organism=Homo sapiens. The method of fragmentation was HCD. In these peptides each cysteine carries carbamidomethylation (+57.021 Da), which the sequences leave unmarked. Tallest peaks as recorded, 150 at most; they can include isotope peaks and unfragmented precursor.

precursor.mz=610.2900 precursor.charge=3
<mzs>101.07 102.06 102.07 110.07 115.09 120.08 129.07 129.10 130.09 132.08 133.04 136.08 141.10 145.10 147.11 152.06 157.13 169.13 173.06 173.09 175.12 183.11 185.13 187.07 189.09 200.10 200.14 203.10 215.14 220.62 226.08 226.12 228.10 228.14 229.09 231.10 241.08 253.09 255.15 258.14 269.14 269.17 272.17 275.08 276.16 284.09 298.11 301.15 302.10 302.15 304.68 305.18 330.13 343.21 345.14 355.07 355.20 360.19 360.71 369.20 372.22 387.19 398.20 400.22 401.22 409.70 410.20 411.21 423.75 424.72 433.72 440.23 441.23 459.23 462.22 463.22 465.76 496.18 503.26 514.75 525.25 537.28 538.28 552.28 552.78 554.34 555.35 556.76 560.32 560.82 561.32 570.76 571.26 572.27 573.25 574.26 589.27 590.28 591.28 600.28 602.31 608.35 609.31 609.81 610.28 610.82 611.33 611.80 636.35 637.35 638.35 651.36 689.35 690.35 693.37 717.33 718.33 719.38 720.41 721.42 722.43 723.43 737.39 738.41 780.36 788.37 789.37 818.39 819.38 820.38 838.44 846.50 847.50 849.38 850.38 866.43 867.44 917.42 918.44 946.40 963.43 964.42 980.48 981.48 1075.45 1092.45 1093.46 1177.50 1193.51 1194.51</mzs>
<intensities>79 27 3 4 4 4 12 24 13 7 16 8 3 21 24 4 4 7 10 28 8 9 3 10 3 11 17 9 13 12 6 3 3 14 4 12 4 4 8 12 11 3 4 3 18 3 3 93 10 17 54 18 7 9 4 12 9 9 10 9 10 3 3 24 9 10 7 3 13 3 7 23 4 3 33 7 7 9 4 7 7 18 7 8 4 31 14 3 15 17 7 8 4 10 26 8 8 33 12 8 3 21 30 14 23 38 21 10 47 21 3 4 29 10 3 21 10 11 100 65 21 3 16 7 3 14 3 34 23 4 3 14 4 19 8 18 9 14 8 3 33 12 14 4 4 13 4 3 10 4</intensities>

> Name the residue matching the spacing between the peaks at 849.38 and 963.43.
A gap of 114.05 fits asparagine (N), residue mass 114.04.

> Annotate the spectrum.
imm(Q) = 101.07 | b6 = 636.35 | y4 = 462.22 | y5 = 590.28 | y8 = 963.43 | y6 = 689.35 | imm(E) = 102.06 | y5-NH3 = 573.25 | y1 = 147.11 | y1-H2O = 129.10 | b4 = 440.23 | a6 = 608.35 | b6 isotope = 637.35 | y7 = 849.38 | b8 = 866.43 | b5 = 537.28 | y2 = 276.16 | imm(C(cam)) = 133.04 | b7 = 737.39 | b9 = 980.48 | y1-NH3 = 130.09 | y9 = 1092.45 | y8 isotope = 964.42 | y5 isotope = 591.28 | b4++ = 220.62 | y2-H2O = 258.14 | b7-H2O = 719.38 | b5++ = 269.14 | y6 isotope = 690.35 | y10 = 1193.51 | y5-H2O = 572.27 | b7-H2O++ = 360.19 | y3++ = 203.10 | b8 isotope = 867.44 | b7++ = 369.20 | y7 isotope = 850.38 | y5-NH3 isotope = 574.26 | b10++ = 570.76 | y4 isotope = 463.22 | b8++ = 433.72 | b5 isotope = 538.28 | TEN internal = 345.14 | b10++ isotope = 571.26 | y10 isotope = 1194.51 | y9-NH3 = 1075.45 | y9 isotope = 1093.46 | b4 isotope = 441.23 | imm(Q) isotope = 102.07 | a2 = 141.10 | b6 2nd isotope = 638.35 | a8 = 838.44 | b8-H2O++ = 424.72 | y3-H2O = 387.19 | y8-NH3 = 946.40

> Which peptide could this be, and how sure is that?
APRDPVTENCVQGEEK - 99%

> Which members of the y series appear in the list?
y1, y2, y3, y4, y5, y6, y7, y8, y9 and y10.

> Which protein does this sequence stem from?
Muscarinic acetylcholine receptor M2 (CHRM2, P08172), residues 265 to 280.

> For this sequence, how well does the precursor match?
By calculation the m/z is 610.2880, which means an error of +3.3 ppm.